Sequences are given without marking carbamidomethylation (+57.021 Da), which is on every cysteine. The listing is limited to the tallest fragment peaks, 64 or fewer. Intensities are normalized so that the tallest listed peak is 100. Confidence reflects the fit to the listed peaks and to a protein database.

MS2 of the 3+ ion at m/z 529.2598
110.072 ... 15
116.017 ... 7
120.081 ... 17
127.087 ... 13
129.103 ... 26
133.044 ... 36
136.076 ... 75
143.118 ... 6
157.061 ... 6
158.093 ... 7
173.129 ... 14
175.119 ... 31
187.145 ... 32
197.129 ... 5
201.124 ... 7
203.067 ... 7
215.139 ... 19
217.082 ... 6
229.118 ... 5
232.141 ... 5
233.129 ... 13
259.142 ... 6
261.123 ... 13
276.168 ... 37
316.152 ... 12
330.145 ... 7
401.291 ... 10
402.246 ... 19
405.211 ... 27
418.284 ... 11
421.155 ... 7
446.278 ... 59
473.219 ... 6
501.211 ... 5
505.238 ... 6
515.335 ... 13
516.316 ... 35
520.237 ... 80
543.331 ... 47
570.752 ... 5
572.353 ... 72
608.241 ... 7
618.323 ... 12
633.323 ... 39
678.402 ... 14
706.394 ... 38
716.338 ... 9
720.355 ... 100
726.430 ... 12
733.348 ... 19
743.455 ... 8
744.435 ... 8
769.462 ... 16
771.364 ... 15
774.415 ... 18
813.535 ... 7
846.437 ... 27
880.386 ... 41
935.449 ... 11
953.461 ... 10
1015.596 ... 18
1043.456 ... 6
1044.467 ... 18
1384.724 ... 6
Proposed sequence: KFGIPYCSIDETR
Match confidence: high, 99%
PTMs: only the fixed ones | Theoretical neutral mass: 1584.7606 Da | Protein's organism: Enterobacter cloacae | Residues whose order the peaks leave open: K1-I4, E11-T12
Peak assignments: 175.119 y1+, 405.211 y3+, 520.237 y4+, 633.323 y5+, 720.355 y6+, 880.386 y7+, 1043.456 y8+, 570.752 y9++, 446.278 b4+, 543.331 b5+, 706.394 b6+, 953.461 b8+, 158.093 y1-NH3+, 259.142 b2-NH3+, 935.449 b8-H2O+, 418.284 a4+, 515.335 a5+, 678.402 a6+, 173.129 int SI-CO, 201.124 int SI, 229.118 int ID, 233.129 int PY-CO, 261.123 int PY, 316.152 int SID, 421.155 int PYC, 120.081 immonium F, 133.044 immonium C(cam), 136.076 immonium Y

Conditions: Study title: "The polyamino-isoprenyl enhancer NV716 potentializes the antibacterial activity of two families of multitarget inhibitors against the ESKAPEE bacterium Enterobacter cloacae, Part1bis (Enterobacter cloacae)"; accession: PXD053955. The biological source of the sample is Enterobacter cloacae. Sample conditions: strain: ATCC 23355; material: cell lysate; extract: streptavidin enrichment of click-labelled proteins. Digestion of the proteins employed trypsin. Data were collected on Q Exactive Plus. Fragments with a clear isotope pattern were recalculated as singly charged ions.